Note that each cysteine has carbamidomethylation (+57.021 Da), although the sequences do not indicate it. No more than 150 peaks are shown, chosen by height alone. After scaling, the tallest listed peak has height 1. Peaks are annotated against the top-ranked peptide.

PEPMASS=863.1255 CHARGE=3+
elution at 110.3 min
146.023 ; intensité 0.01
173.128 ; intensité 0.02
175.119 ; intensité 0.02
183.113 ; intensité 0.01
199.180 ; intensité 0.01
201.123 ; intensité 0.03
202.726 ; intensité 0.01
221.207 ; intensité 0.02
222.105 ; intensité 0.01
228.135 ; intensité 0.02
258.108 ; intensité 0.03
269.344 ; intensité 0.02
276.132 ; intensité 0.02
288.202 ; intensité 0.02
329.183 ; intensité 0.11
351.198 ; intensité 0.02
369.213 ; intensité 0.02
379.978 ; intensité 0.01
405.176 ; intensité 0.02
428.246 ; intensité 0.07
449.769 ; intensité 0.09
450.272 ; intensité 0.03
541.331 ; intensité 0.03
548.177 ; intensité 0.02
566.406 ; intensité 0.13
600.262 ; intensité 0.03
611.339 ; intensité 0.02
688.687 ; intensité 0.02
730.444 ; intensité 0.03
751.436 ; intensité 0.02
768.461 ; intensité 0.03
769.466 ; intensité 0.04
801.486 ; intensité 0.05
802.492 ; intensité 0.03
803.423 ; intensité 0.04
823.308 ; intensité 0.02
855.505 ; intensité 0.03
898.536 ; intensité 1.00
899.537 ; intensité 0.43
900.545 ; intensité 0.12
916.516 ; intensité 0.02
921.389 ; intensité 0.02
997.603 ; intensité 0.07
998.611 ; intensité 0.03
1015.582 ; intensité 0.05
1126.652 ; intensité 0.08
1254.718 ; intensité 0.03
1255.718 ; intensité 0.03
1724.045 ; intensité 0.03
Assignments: 175.119 [y1], 288.202 [y2], 730.444 [y6], 801.486 [y7], 898.536 [y8], 449.769 [y8++], 997.603 [y9], 1126.652 [y10], 1254.718 [y11], 201.123 [b2], 329.183 [b3], 428.246 [b4], 541.331 [b5], 768.461 [b7], 855.505 [b8], 183.113 [b2-H2O], 751.436 [b7-NH3], 173.128 [a2], 228.135 [int QV], 258.108 [int QE], 276.132 [int FQ], 369.213 [int PASL], 405.176 [int FQE], 611.339 [int PASLLE], 450.272 [y8++ isotope], 802.492 [y7 isotope], 899.537 [y8 isotope], 900.545 [y8 2nd isotope], 998.611 [y9 isotope], 1255.718 [y11 isotope]
Peptide: SLQVLNLSGNCFQEVPASLLELR
Confidence in the match: 99%
Formula: C113H187N31O36S; Precursor error: +2.7 ppm; Share of listed intensity explained: 83%; Backbone bonds with an ion: 14 of 22; Protein: Leucine-rich repeat-containing protein 58 (LRRC58, Q96CX6); Precursor neutral mass: 2586.355 Da; Order not shown by the fragments: S1-L2, N6-L7, G9-F12, S18-E21

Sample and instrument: The origin of the sample is Homo sapiens. Conditions of this sample: strain: NB4; material: cells; medium: RPMI-1640; method: label-free nanoLC-MS/MS, Q Exactive, Top10 HCD. Cleavage enzyme: trypsin. Fragmented by HCD.